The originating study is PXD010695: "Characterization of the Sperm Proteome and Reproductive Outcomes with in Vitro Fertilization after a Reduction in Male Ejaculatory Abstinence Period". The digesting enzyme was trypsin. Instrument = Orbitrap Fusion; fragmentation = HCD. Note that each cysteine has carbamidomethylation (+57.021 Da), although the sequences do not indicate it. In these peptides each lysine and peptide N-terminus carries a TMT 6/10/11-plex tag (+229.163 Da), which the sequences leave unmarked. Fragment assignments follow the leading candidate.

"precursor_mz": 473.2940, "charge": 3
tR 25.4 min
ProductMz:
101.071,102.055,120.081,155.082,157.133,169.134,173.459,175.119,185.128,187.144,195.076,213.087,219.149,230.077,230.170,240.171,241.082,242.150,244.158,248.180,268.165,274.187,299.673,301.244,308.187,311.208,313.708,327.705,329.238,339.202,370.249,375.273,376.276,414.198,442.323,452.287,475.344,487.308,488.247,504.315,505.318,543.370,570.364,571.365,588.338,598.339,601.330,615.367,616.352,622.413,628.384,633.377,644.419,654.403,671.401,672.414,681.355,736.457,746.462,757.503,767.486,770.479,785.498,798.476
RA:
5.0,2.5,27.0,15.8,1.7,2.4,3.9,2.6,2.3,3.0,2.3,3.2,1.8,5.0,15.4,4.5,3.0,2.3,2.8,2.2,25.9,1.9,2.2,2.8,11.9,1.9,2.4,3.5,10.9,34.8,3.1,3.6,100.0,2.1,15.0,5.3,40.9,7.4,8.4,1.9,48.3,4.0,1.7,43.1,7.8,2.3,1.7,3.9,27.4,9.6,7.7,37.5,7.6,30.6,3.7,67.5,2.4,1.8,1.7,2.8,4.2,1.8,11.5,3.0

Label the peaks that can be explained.
y1 +K = 376.276, y2 +E = 505.318, y3 +Q = 633.377, y4 +L = 746.462, b1 +V = 329.238, b2 +L = 442.323, b3 +E = 571.365, b4 +T = 672.414, b5 +L = 785.498, y2-H2O = 487.308, y2-H2O^2 = 244.158, y3-H2O = 615.367, y3-NH3 = 616.352, y3-H2O^2 = 308.187, b4-H2O = 654.403, b5-H2O = 767.486, a1 = 301.244, a3 = 543.370, a4 = 644.419, a5 = 757.503, int(LQ) = 242.150, imm Q = 101.071, imm E = 102.055, cleaved tag = 230.170

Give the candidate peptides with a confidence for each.
VLETLQEK - almost certain